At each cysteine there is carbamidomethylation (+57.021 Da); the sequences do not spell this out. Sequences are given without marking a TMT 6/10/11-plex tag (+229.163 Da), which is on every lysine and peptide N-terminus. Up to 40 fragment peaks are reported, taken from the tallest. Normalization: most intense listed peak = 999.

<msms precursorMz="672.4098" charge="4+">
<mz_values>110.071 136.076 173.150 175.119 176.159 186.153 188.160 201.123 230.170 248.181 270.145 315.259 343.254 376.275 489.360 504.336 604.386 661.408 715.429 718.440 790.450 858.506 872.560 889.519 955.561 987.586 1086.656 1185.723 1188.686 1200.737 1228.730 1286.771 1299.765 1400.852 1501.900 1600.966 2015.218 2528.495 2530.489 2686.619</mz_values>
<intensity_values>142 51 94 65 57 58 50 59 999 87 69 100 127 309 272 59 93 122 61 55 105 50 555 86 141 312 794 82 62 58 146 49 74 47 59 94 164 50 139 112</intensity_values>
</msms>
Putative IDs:
#1 IKGDVDVTGPKVEGDLK | 0.99
Formula: C109[13C]16H212N24[15N]4O35
Monoisotopic mass: 2685.6088 Da
Precursor mass error: +0.5 ppm
Matched intensity: 67%
Bonds covered: 12 of 16
Observed mass: 2685.610 Da
Fragment ions: 201.123 = int. VT, 230.170 = cleaved tag, 315.259 = a1, 343.254 = b1, 376.275 = y1, 489.360 = y2, 604.386 = y3, 661.408 = y4, 790.450 = y5, 858.506 = y12^2+, 872.560 = b4, 889.519 = y6, 1086.656 = b6, 1185.723 = b7, 1286.771 = b8, 1400.852 = y9, 1501.900 = y10, 1600.966 = y11, 2686.619 = precursor

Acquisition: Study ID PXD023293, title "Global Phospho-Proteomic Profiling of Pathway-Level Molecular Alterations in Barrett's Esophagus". Organism: Homo sapiens. Conditions of this sample: material: esophageal biopsy; multiplexed: Barrett's esophagus, paired adjacent normal and non-Barrett's control biopsies. Protease: trypsin. Instrument: Q Exactive HF-X. Processing: isotope clusters collapsed and converted to charge 1; other peaks left as measured.